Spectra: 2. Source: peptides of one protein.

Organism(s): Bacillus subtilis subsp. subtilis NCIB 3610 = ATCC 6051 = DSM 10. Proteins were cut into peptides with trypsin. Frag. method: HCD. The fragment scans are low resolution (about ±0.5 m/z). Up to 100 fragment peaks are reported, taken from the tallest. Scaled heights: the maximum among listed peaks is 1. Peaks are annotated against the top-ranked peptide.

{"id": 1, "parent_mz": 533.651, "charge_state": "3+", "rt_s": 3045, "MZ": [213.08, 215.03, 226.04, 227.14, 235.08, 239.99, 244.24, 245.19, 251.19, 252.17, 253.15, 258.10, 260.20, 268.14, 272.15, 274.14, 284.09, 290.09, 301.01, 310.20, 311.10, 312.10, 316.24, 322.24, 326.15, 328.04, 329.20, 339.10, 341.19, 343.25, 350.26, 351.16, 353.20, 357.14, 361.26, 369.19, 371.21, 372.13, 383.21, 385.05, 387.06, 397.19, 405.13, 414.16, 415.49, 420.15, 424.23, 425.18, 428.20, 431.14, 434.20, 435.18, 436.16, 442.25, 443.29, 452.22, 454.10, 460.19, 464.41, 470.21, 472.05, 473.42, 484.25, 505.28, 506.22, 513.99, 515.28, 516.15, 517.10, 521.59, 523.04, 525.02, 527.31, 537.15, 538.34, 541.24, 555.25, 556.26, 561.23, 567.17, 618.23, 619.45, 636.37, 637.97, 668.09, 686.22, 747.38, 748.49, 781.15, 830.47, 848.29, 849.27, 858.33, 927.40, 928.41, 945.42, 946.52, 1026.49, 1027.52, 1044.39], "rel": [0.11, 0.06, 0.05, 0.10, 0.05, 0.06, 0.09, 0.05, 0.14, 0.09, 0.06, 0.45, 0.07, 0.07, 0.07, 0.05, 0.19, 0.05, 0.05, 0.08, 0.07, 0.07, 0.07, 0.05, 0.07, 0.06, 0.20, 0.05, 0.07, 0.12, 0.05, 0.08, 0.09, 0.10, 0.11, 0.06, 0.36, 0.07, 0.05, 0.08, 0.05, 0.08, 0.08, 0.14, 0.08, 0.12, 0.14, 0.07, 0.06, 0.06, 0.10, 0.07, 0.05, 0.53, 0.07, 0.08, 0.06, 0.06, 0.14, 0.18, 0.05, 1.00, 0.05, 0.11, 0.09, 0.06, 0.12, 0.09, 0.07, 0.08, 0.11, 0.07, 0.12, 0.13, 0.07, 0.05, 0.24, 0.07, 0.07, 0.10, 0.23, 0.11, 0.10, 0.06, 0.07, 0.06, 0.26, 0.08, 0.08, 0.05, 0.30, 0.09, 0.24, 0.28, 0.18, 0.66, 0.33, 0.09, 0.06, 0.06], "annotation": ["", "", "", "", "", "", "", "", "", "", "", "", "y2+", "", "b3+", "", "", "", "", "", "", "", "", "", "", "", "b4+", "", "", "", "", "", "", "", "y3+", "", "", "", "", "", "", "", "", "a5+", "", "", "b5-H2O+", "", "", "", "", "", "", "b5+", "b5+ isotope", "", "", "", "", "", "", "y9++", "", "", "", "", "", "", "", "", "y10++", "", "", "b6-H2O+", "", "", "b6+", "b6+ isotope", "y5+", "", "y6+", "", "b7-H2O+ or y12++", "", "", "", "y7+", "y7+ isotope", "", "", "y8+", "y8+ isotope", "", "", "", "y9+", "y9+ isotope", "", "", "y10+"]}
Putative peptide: ALSGLIVPTEGSITIK
Probability correct: 99%
Lower-ranked matches: none close

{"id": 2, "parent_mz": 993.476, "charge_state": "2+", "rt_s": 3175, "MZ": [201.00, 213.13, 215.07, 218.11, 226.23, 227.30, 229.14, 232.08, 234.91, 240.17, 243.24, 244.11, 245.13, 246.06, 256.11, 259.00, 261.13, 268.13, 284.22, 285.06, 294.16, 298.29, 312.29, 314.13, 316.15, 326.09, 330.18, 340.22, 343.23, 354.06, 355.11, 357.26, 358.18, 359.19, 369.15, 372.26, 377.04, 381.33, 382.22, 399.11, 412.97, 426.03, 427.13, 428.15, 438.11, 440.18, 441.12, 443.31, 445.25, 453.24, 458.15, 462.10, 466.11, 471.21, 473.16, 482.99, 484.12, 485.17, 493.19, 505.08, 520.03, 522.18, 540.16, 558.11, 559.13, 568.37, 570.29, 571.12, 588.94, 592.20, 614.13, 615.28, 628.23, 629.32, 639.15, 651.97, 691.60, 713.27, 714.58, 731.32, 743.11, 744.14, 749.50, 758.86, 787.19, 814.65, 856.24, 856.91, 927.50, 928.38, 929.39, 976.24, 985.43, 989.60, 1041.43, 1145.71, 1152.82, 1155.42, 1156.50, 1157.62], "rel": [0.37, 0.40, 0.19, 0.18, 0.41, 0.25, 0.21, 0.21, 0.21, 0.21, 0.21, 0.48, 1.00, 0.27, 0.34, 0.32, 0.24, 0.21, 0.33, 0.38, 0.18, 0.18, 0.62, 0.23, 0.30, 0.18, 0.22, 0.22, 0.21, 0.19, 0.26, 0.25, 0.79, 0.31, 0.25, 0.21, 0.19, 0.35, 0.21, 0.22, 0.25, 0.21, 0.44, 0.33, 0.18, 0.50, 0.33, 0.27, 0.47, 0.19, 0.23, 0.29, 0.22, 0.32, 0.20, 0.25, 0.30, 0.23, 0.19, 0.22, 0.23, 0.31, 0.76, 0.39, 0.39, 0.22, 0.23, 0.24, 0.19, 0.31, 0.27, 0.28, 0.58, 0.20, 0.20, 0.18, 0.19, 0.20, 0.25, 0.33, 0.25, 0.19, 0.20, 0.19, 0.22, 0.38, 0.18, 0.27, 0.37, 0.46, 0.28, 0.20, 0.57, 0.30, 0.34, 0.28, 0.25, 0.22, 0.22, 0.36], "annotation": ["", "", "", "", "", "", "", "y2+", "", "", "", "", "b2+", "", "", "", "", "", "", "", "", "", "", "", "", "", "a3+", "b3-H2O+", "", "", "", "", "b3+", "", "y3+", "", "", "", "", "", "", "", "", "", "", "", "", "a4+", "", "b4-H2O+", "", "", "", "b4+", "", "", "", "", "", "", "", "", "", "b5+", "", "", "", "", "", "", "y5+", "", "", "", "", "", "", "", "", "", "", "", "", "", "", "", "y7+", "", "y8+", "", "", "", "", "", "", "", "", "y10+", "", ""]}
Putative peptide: EDIISLC(cam)DIALEMNHGR
Probability correct: 99%
Lower-ranked matches: none close

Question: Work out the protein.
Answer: Uncharacterized ABC transporter ATP-binding protein YybJ (yybJ, P37494).

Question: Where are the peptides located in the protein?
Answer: ALSGLIVPTEGSITIK (46-61), EDIISLCDIALEMNHGR (189-205).

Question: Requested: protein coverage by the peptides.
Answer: Of the 218 residues in the protein, the peptides cover 33, or 15%.